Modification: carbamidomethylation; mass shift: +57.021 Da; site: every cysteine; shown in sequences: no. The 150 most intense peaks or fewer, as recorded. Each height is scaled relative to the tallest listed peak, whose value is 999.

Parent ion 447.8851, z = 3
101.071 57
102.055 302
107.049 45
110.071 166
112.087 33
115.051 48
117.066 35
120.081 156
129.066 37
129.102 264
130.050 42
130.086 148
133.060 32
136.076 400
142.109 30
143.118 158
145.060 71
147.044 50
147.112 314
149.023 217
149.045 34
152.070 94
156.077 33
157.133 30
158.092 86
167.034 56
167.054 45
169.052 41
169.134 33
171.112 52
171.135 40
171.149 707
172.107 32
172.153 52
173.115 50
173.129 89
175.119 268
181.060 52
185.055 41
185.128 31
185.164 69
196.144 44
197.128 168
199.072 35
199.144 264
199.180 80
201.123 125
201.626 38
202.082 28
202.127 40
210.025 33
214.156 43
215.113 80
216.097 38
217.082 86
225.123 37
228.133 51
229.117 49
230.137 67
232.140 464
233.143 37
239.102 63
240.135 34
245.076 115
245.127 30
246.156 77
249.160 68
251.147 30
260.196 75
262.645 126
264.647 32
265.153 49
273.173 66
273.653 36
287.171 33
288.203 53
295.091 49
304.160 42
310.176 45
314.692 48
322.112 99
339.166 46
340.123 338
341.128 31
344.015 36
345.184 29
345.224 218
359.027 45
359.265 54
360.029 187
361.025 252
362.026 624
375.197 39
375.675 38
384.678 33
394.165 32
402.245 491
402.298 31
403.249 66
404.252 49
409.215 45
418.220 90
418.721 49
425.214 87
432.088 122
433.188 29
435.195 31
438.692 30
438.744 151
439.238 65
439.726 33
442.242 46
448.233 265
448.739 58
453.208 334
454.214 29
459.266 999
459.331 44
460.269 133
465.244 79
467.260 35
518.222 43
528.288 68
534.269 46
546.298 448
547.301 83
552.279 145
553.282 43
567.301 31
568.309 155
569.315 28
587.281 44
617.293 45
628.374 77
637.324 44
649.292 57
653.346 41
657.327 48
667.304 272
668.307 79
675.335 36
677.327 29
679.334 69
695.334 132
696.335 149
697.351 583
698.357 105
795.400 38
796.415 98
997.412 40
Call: SDHLVDESGGLGR
Match confidence: 99%
Also possible: none
Chemical formula: C54H88N18O22
Calculated monoisotopic mass: 1340.6321 Da
Error: +1.1 ppm
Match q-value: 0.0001
Precursor neutral mass: 1340.633 Da
Peak annotations:
102.06  immonium E
110.07  immonium H
112.09  immonium R-NH3
158.09  y1-NH3
173.12  y3²⁺
175.12  y1
185.06  b2-H2O
202.08  int(SGG)
215.11  y2-NH3
228.13  int(GGL)
230.14  y5²⁺
232.14  y2
233.14  y2 13C
264.65  y6-H2O²⁺
273.65  y6²⁺
322.11  b3-H2O
340.12  b3
341.13  b3 13C
345.22  y3
402.25  y4
403.25  y4 13C
425.21  a4
433.19  b8-H2O²⁺
435.20  b4-H2O
442.24  y5-NH3
453.21  b4
454.21  b4 13C
459.27  y5
460.27  y5 13C
465.24  int(DHLV)
528.29  y6-H2O
534.27  b5-H2O
546.30  y6
547.30  y6 13C
552.28  b5
553.28  b5 13C
649.29  b6-H2O
657.33  y7-H2O
667.30  b6
668.31  b6 13C
675.34  y7
997.41  b10

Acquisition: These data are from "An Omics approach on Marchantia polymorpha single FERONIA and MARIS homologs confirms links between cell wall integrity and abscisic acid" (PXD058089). Sampled organism(s): Marchantia polymorpha. Cleaved with trypsin. Which instrument and fragmentation? Q Exactive Plus and HCD.